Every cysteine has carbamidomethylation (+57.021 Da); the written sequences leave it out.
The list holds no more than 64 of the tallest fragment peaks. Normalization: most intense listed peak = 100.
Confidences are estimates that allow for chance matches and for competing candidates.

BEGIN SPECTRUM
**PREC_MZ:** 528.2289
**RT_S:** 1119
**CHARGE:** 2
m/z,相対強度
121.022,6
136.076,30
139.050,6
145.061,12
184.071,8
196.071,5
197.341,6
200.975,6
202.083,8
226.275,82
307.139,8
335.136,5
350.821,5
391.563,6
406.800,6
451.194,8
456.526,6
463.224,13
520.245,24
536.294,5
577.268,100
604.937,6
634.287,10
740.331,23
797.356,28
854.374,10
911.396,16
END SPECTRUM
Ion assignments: 463.22 [y5], 520.25 [y6 +G], 577.27 [y7 +G], 740.33 [y8 +Y], 797.36 [y9 +G], 854.37 [y10 +G], 911.40 [y11 +G], 145.06 [b2 +GS], 202.08 [b3 +G], 184.07 [b3-H2O], 335.14 [int GGGY], 136.08 [immonium Y]
Peptide call: GSGGGYGGGSGSR
Match confidence: 99%
Other contenders: -
PTMs: none
Cleavages seen: 7 of 12
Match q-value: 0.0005
Protein match: Keratin, type I cytoskeletal 9 (KRT9, P35527)
Species: Homo sapiens
Neutral mass: 1054.443 Da
Order not shown by the fragments: G1-S2, G9-R13

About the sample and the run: Species in the dataset: Synechocystis sp. PCC 6803 and Chlamydomonas reinhardtii. The sample: extract: co-immunoprecipitation eluate, in-gel trypsin digest. Protease: trypsin. Ions fragmented via HCD.